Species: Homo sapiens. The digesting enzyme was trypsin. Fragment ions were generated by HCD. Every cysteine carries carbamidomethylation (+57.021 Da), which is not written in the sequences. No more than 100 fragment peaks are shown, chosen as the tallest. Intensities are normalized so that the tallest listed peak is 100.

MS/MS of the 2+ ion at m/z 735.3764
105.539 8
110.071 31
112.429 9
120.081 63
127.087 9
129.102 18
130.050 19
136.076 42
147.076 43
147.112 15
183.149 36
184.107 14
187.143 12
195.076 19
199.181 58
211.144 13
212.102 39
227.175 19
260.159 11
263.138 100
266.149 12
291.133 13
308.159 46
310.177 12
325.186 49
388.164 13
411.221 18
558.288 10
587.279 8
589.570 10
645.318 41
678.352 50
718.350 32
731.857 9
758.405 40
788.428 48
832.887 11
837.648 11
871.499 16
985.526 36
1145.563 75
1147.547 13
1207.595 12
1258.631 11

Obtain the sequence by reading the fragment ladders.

From precursor m/z 735.3764 and charge 2+, the neutral mass comes to 1468.738 Da.

Starting from water plus a proton (19.018), the y series reads from the C-terminus:
y1 147.112: +128.094 = K
y2 310.177: +163.065 = Y
y3 411.221: +101.044 = T
y4 558.288: +147.067 = F
y5 645.318: +87.030 = S
y6 758.405: +113.087 = L/I
y7 871.499: +113.094 = L/I
y8 985.526: +114.027 = N
y9 1145.563: +160.037 = C(+57.02)
y10 1258.631: +113.068 = L/I
Gap between the last y ion and the whole peptide (MH+): 211.11 = a gap consistent with N + P

b-ion ladder, read starting at the N-terminus, from a single proton (1.007):
b2 212.102: +211.095 = a gap consistent with N + P
b3 325.186: +113.084 = L/I

Combined: [211.095 Da]LCNLLSFTYK. These steps give only the mass of each gap. Any L could be I.

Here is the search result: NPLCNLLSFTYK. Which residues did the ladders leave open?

211.095 Da is NP, whose residues add up to 211.096.
The peptide's calculated mass is 1468.738 Da.

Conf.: 0.99
Matched peaks:
ion	m/z
Imm-F	120.08
y1-H2O	129.10
Imm-Y	136.08
y1	147.11
int(PL-CO)	183.15
a2	184.11
b2-NH3	195.08
int(LL-CO)	199.18
int(PL)	211.14
b2	212.10
int(LL)	227.18
b3-NH3	308.16
y2	310.18
b3	325.19
int(LCN)	388.16
y3	411.22
y4	558.29
y5	645.32
y11^2	678.35
y6	758.41
y7	871.50
y8	985.53
y9	1145.56
y10	1258.63